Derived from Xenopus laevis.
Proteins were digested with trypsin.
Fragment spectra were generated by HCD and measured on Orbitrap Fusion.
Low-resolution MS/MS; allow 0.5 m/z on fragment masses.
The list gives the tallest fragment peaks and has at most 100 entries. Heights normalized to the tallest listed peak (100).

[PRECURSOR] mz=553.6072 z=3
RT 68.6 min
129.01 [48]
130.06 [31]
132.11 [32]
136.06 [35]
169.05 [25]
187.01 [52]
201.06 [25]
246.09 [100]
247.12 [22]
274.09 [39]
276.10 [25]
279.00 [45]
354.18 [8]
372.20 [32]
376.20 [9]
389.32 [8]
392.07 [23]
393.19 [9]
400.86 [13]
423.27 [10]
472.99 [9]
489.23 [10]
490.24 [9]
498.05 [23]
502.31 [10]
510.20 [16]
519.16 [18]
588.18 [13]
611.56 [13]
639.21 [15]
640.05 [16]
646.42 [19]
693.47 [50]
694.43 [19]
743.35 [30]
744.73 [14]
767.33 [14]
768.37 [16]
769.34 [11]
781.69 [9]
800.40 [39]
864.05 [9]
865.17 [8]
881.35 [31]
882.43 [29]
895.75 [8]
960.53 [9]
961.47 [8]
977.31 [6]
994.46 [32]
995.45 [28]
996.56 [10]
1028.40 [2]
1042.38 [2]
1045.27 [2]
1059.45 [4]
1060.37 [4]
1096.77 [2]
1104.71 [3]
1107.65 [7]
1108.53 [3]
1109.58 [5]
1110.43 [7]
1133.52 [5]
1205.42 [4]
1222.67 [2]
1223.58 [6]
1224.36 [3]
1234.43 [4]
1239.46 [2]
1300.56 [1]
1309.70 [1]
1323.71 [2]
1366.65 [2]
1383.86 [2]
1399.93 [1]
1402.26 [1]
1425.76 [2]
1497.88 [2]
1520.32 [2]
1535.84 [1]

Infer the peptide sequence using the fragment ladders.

Converting the precursor at m/z 553.6072 (3+) to neutral mass gives 1657.800 Da.

Take water plus a proton (19.018) as the start and read the y series from the C-terminus:
y2 276.10: +257.08 = perhaps A + W, or E + K/Q, or R + T (order unknown)
y3 423.27: +147.17 = F
y4 510.20: +86.93 = S
y5 639.21: +129.01 = E
y6 767.33: +128.12 = K/Q
y7 881.35: +114.02 = N
y8 994.46: +113.11 = L/I
y9 1107.65: +113.19 = L/I
y10 1222.67: +115.02 = D
What is left from the last y ion to MH+: 436.14 = an unassigned stretch

These steps get as far as <436.14>DLLN(K/Q)ESF<257.08>, leaving the gaps open. Mass does not tell L from I, so L stands for either.

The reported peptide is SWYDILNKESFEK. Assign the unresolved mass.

436.14: SWY, 436.175 by calculation
257.08: EK, 257.138 by calculation
Peptide mass: 1657.799 Da (calculated).

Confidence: very high
Assigned peaks:
ion	m/z
y1-H2O	129.01
imm. Y	136.06
a2	246.09
b2	274.09
y2	276.10
y3	423.27
y8-NH3 2+ or y8-H2O 2+	489.23
y8 2+	498.05
y4	510.20
y10 2+	611.56
y5	639.21
y11 2+	693.47
y6	767.33
y7	881.35
y8	994.46
y9	1107.65
y9 isotope	1108.53
y10	1222.67